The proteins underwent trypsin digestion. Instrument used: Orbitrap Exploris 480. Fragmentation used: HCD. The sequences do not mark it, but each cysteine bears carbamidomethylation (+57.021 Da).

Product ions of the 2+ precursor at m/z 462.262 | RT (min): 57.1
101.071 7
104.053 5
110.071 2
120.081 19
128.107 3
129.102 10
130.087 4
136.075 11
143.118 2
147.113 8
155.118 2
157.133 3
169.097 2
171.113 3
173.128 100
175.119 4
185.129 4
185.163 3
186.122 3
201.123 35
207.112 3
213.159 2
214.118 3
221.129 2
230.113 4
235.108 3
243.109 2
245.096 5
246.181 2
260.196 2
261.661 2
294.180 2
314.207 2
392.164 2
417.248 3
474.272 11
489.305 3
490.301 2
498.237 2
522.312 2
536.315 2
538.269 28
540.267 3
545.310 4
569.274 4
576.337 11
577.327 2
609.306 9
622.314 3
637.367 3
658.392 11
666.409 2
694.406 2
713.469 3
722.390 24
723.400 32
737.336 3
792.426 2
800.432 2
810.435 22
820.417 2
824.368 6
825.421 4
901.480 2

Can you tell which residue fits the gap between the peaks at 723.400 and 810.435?
A difference of 87.035 is observed; it matches serine (S), residue mass 87.032.

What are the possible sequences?
LSFSTQLK
Probability correct: 99%

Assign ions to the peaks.
101.071 is imm Q | 120.081 is imm F | 129.102 is y1-18 | 130.087 is y1-17 | 147.113 is y1 | 173.128 is a2 | 201.123 is b2 | 207.112 is internal-SF-28 | 230.113 is internal-TQ | 235.108 is internal-SF | 260.196 is y2 | 489.305 is y4 | 576.337 is y5 | 723.400 is y6 | 792.426 is y7-18 | 810.435 is y7